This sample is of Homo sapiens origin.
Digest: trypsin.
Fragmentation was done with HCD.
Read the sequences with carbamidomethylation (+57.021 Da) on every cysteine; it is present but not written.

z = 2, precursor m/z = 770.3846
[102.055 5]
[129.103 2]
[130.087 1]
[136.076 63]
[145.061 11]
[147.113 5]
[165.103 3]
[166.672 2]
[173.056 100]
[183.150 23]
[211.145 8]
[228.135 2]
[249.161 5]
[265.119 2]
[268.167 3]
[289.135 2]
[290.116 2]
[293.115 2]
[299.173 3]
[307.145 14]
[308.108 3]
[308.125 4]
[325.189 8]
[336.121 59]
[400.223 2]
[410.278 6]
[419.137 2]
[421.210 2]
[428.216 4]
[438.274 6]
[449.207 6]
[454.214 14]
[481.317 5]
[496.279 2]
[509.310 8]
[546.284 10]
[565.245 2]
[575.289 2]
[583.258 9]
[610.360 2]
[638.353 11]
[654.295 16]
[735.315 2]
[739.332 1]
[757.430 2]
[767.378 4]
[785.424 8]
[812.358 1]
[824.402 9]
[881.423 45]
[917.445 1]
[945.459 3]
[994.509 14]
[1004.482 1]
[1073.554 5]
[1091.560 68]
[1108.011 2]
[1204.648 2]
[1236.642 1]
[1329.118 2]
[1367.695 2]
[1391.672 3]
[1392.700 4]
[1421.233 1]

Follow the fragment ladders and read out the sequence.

The precursor ion at m/z 770.3846 carries charge 2+, so its neutral mass is 1538.755 Da.

Start at 19.018 (water plus a proton) and follow the y series from the C-terminus:
y1 147.113: +128.095 = K
y2 307.145: +160.032 = C(+57.02)
y3 454.214: +147.069 = F
y4 583.258: +129.044 = E
y5 654.295: +71.037 = A
y6 767.378: +113.083 = L/I
y7 824.402: +57.024 = G
y8 881.423: +57.021 = G
y9 994.509: +113.086 = L/I
y10 1091.560: +97.051 = P
y11 1204.648: +113.088 = L/I
The whole peptide (MH+) lies 335.11 above the last y ion, matching an unassigned stretch

The b ions, taken from the N-terminus, build up from a proton (1.007):
b(n) 173.056: +172.049 = a gap consistent with D + G
b(n) 336.121: +163.065 = Y
b(n) 449.207: +113.086 = L/I

Result: (172.049 Da)YLPLGGLAEFCK, incomplete where a mass is shown. L = Leu or Ile.

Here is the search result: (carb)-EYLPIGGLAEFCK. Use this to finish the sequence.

172.049 Da is (carb)-E, whose residues add up to 172.048.
Peptide mass: 1538.744 Da (calculated).

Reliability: firm, 99%
Peak identities:
m/z 102.055: imm E
m/z 129.103: y1-H2O
m/z 130.087: y1-NH3
m/z 136.076: imm Y
m/z 145.061: a1
m/z 147.113: y1
m/z 173.056: b1
m/z 183.150: LP-CO internal
m/z 211.145: LP internal
m/z 228.135: IGG internal
m/z 268.167: PIG internal
m/z 289.135: y2-H2O
m/z 290.116: y2-NH3
m/z 299.173: GGLA internal
m/z 307.145: y2
m/z 308.108: FC internal
m/z 308.125: a2
m/z 325.189: PIGG internal
m/z 336.121: b2
m/z 421.210: a3
m/z 438.274: PIGGL internal
m/z 449.207: b3
m/z 454.214: y3
m/z 509.310: PIGGLA internal
m/z 546.284: y10 2+
m/z 565.245: y4-H2O
m/z 583.258: y4
m/z 654.295: y5
m/z 767.378: y6
m/z 824.402: y7
m/z 881.423: y8
m/z 994.509: y9
m/z 1073.554: y10-H2O
m/z 1091.560: y10
m/z 1204.648: y11